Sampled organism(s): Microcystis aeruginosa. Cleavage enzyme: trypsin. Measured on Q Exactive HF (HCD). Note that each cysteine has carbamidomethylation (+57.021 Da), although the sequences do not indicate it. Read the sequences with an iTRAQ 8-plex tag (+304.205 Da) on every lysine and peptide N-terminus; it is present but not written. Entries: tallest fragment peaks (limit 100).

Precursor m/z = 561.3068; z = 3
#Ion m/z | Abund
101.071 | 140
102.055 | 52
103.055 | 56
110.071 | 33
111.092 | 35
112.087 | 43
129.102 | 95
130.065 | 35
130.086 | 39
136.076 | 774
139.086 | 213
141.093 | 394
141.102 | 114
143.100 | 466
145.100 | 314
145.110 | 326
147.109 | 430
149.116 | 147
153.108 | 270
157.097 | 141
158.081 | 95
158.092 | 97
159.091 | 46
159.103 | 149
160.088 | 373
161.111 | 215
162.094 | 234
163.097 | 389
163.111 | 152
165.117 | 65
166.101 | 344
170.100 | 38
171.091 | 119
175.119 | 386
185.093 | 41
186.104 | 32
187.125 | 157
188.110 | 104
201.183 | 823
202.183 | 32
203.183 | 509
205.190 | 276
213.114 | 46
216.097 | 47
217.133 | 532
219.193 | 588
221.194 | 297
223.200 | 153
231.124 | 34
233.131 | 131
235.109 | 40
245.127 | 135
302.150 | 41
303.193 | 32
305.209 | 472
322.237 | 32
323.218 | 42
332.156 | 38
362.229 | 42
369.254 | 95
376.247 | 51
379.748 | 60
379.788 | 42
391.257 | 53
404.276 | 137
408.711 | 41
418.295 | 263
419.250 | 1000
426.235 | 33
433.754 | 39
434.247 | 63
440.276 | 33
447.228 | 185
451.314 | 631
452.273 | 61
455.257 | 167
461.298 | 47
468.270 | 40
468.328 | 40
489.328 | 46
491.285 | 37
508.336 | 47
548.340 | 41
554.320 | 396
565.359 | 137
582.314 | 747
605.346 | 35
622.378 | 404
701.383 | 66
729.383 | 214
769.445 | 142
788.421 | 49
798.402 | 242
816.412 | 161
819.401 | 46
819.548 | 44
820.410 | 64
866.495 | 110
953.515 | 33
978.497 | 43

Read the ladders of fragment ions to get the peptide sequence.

Precursor at m/z 561.3068 and 3+, hence neutral mass 1680.899 Da.

y series from the C-terminal end, starting value H2O + H+ (19.018):
y1 451.314: +432.296 = K(+304.21)
y2 565.359: +114.045 = N
y3 622.378: +57.019 = G
y4 769.445: +147.067 = F
y5 866.495: +97.050 = P
Gap from the last y ion to MH+: 815.41 = residues not identified by this step

b ladder (N-terminus first), start = proton (1.007):
b1 419.250: +418.243 = N with the terminal +304.21
b2 582.314: +163.064 = Y
b3 729.383: +147.069 = F
b4 816.412: +87.029 = S

The matching sequence is NYFSPFGNK, which has a calculated mass of 1680.909 Da.

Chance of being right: 99%
Peak annotations:
- immonium Y, 136.08
- int(PFG), 302.15
- cleaved tag, 305.21
- int(FSP), 332.16
- a(1)+, 391.26
- b(1)+, 419.25
- y(5)++, 433.75
- y(1)+, 451.31
- a(2)+, 554.32
- y(2)+, 565.36
- b(2)+, 582.31
- y(3)-NH3+, 605.35
- y(3)+, 622.38
- a(3)+, 701.38
- b(3)+, 729.38
- y(4)+, 769.45
- a(4)+, 788.42
- b(4)-H2O+, 798.40
- b(4)+, 816.41
- y(5)+, 866.50